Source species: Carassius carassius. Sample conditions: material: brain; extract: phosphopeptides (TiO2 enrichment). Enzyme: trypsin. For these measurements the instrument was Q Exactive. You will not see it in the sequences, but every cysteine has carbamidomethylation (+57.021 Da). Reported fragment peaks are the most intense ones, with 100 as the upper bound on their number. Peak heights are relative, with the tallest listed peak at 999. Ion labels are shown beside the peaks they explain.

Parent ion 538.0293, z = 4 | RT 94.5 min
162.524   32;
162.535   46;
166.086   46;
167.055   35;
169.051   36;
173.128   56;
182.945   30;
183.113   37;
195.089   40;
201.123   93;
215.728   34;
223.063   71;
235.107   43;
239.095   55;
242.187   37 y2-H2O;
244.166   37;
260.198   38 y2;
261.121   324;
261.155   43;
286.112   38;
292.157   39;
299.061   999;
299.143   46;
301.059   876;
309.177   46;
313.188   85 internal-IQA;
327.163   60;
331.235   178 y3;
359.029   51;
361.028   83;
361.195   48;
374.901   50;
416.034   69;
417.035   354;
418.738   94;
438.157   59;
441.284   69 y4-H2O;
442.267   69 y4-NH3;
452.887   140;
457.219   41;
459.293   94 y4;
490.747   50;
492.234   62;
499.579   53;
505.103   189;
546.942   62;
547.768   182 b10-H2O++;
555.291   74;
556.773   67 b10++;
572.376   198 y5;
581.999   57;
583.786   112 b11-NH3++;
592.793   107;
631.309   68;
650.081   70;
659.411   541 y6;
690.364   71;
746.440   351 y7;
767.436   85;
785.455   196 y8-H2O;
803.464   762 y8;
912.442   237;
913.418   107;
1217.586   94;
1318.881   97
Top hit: KHEALMSDLSAYGSSIQALK (confidence 90%)
Modifications: none; Formula: C93H153N25O31S; Precursor mass error: -0.2 ppm; Backbone bonds with an ion: 8 of 19; Order taken from the database: K1-S10, A11-Y12, L19-K20